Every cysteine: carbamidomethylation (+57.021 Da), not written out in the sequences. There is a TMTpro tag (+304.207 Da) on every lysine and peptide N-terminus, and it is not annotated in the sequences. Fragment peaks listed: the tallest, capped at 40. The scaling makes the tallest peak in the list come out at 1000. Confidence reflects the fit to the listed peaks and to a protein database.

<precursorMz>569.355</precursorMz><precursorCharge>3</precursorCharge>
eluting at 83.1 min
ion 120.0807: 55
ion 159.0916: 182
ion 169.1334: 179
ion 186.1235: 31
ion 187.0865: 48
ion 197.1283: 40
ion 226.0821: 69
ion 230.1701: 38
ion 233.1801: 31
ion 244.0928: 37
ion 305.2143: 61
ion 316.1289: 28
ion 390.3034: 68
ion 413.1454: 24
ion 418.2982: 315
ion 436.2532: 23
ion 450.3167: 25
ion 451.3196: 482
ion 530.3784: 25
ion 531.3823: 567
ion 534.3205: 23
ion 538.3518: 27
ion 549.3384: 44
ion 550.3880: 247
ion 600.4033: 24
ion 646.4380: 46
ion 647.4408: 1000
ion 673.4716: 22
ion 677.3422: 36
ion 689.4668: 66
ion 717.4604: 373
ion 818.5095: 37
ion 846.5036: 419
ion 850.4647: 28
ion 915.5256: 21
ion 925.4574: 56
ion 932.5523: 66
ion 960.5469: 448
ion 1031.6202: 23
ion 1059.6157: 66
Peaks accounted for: 159.0916 is Imm-W, 169.1334 is int VP-CO, 197.1283 is int VP, 226.0821 is int EN-H2O, 244.0928 is int EN, 305.2143 is intact tag, 316.1289 is int WE, 390.3034 is a1, 418.2982 is b1, 451.3196 is y1, 531.3823 is b2, 550.3880 is y2, 647.4408 is y3, 689.4668 is a3, 717.4604 is b3, 818.5095 is a4, 846.5036 is b4, 932.5523 is a5, 960.5469 is b5, 1031.6202 is a6, 1059.6157 is b6
Potential peptides: {"ILWENVPVK": 0.99}
Calculated mass: 1705.0424 Da; Bond coverage: 8 of 8; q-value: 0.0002; Precursor neutral mass: 1705.043 Da; Order not shown by the fragments: none

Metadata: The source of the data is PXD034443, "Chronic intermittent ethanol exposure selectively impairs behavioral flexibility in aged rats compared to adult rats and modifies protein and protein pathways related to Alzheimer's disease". The sample was taken from Rattus norvegicus. Sample conditions: material: hippocampus; time: aged (70 weeks old at start); tmt mix: ethanol gavage and water gavage rats; fraction: 16. The proteins had been digested by trypsin. The data come from Q Exactive HF.